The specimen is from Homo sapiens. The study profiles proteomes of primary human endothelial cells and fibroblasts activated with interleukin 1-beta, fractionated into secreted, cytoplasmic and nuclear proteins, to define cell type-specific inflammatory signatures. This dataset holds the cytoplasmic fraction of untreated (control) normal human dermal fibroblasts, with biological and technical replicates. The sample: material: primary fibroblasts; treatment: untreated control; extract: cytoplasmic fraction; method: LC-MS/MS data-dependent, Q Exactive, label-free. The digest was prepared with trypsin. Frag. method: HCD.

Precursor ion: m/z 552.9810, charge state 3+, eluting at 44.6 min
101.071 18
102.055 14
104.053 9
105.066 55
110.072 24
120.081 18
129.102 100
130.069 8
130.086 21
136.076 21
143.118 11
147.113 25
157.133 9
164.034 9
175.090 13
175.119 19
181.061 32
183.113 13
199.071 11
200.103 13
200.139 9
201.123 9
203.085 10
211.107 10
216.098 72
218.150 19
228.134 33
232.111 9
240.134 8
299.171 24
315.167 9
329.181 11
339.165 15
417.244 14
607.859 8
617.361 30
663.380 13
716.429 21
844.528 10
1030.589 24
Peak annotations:
| m/z | ion |
|---|---|
| 147.113 | y1 +K |
| 218.150 | y2 +A |
| 417.244 | y4 +AQ |
| 617.361 | y6 +SL |
| 716.429 | y7 +V |
| 844.528 | y8 +K |
| 1030.589 | y10 +GE |
| 607.859 | y12 2+ +AI |
| 216.098 | b2 +SQ |
| 315.167 | b3 +V |
| 129.102 | y1-H2O |
| 130.086 | y1-NH3 |
| 200.139 | y2-H2O |
| 201.123 | y2-NH3 |
| 329.181 | y3-NH3 |
| 663.380 | y13-NH3 2+ |
| 199.071 | b2-NH3 |
| 299.171 | internal VQA |
| 101.071 | Imm-Q |
| 102.055 | Imm-E |
Leading candidate: SQVQAIGEKVSLAQAK (99%)
Modified residues: none | Formula: C71H125N21O24 | Theoretical neutral mass: 1655.9206 Da | Precursor error: +0.3 ppm | Measured neutral mass: 1655.921 Da | Order taken from the database: S1-Q2, A5-I6, G7-E8, S11-L12, A13-Q14